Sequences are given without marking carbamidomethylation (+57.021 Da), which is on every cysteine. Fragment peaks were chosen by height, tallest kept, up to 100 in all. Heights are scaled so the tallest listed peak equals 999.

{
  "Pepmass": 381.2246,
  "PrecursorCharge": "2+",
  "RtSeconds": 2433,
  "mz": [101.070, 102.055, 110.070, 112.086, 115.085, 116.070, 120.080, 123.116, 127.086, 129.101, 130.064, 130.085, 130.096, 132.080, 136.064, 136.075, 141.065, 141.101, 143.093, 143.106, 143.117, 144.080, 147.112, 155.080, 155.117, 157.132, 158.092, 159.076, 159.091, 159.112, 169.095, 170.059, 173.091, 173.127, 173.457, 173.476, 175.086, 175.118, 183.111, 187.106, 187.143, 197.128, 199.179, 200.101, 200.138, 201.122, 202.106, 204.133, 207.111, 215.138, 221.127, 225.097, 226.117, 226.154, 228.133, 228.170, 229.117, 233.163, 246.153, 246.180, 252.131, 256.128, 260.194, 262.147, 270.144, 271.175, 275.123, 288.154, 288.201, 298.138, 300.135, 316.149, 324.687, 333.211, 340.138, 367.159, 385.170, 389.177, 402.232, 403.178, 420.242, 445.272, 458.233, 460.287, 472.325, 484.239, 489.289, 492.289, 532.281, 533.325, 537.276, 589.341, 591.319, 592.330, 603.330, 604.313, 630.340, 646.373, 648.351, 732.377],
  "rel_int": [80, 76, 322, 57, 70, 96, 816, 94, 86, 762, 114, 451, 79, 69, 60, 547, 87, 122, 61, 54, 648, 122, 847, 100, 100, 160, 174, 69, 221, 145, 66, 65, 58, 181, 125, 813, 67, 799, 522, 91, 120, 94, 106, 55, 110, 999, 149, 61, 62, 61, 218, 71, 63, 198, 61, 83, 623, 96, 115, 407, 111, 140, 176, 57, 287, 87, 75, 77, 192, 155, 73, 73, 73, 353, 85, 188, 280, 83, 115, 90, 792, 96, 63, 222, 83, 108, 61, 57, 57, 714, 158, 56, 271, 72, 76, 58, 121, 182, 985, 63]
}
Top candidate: LDISSVK
Reliability: fairly high
Alternative assignments: LDLSSVK (very low)
The sequence fits with Ile and with Leu.
Mods: none | Molecular formula: C33H60N8O12 | Precursor error: +2.1 ppm | Intensity explained: 39% | Cleavages seen: 6 of 6 | Order taken from the database: none
Explained peaks (top candidate): y1-H2O at 129.101, y1-NH3 at 130.085, y1 at 147.112, a2 at 201.122, y2-H2O at 228.170, b2 at 229.117, y2 at 246.180, int(ISS-H2O) at 270.144, int(ISS) at 288.154, int(DIS-H2O) at 298.138, int(DIS) at 316.149, y3 at 333.211, y4-H2O at 402.232, int(DISS) at 403.178, y4 at 420.242, y5 at 533.325, y6-H2O at 630.340, y6 at 648.351

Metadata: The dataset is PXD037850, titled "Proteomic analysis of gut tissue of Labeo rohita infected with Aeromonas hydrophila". Sample from Labeo rohita. Conditions of this sample: material: intestine tissue; treatment: vehicle (PBS injection); time: 48 hours post infection. Protease: trypsin. Mass spectrometer Orbitrap Fusion, fragmentation HCD.